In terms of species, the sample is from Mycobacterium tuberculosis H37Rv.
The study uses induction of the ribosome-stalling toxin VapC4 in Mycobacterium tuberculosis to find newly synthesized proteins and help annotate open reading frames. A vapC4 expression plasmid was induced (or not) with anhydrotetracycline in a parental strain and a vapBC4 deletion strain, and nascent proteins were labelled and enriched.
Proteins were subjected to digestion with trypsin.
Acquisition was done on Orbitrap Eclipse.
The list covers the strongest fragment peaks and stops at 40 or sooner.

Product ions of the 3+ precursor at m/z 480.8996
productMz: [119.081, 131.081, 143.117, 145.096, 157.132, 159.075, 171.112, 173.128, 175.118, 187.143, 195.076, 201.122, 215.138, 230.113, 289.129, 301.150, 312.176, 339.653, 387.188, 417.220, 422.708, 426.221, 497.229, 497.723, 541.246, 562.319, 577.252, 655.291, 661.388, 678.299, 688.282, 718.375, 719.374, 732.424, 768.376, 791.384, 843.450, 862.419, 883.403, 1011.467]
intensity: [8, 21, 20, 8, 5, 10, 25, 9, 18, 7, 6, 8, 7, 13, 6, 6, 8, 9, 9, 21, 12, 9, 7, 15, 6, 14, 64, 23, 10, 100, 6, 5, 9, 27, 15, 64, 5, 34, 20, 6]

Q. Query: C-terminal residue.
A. R, arginine.

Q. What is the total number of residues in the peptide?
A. It contains 13 residues.

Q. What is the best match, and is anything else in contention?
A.
* SAVTAQDINDNHR | 0.99

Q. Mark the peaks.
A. 655.291 y5 | 131.081 a2 | 883.403 y7 | 175.118 y1 | 497.723 y8-NH3^2 | 768.376 y6 | 159.075 b2 | 426.221 y3 | 312.176 y2 | 497.229 y8-H2O^2 | 1011.467 y8 | 541.246 y4 | 301.150 internal TAQ
Probable second peptide in the scan: VALTC(cam)GNAR, 2+, precursor 481.25. Ions: 171.112 b2 | 417.220 y4 | 577.252 y5 | 678.299 y6 | 791.384 y7 | 862.419 y8